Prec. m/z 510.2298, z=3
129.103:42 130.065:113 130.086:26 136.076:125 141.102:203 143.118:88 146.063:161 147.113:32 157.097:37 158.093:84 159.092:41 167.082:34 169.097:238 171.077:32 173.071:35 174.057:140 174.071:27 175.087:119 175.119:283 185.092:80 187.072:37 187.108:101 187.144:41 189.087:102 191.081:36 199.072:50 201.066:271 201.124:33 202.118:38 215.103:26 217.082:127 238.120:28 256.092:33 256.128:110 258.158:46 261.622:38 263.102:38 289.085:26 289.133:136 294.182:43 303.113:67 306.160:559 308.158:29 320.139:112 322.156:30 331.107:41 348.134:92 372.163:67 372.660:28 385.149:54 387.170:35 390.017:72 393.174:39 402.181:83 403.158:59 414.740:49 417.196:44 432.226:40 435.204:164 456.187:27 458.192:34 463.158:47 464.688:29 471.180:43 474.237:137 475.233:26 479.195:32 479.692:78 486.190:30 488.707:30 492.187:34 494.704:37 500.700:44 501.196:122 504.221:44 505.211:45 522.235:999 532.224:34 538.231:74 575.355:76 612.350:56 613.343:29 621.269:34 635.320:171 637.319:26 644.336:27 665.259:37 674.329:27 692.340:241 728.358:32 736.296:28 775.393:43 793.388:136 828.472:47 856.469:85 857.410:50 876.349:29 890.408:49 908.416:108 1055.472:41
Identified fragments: 175.119 y1 +R | 306.160 y2 +M | 435.204 y3 +E | 522.235 y4 +S | 261.622 y4++ | 635.320 y5 +L | 692.340 y6 +G | 793.388 y7 +T | 908.416 y8 +D | 169.097 b2 +AP | 256.128 b3 +S | 621.269 b5 +W[+31.9898]F | 736.296 b6 +D | 158.093 y1-NH3 | 289.133 y2-NH3 | 417.196 y3-H2O | 505.211 y4-NH3 | 674.329 y6-H2O | 890.408 y8-H2O | 238.120 b3-H2O | 456.187 b4-H2O | 876.349 b8-H2O | 141.102 a2 | 504.221 prec-H2O+++ | 157.097 internal-PS-CO | 167.082 internal-PS-H2O | 185.092 internal-PS | 189.087 internal-DT-CO | 199.072 internal-DT-H2O | 201.124 internal-LS | 217.082 internal-DT | 263.102 internal-FD | 385.149 internal-PSW[+31.9898]-H2O | 403.158 internal-PSW[+31.9898] | 665.259 internal-PSW[+31.9898]FD | 159.092 immonium W
Peptide matches: {"APSW[+31.9898]FDTGLSEMR": "90%"}
Modifications: dioxidation on W4
Chemical formula: C66H97N17O23S
Calculated mass: 1527.6664 Da
Mass error: +0.8 ppm
Share of listed intensity explained: 55%
Bond coverage: 10 of 12
From protein: Alpha-crystallin B chain (CRYAB, P02511)
Position in protein: 57-69
Protein's organism: Homo sapiens
Residues whose order the peaks leave open: A1-P2, W4-F5

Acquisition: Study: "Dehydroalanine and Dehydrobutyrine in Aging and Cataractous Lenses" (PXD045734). Derived from Homo sapiens. Recorded for this sample: material: lens fiber cells; extract: urea-insoluble fraction. Proteins were digested with trypsin. MS/MS on Q Exactive, fragmentation by HCD.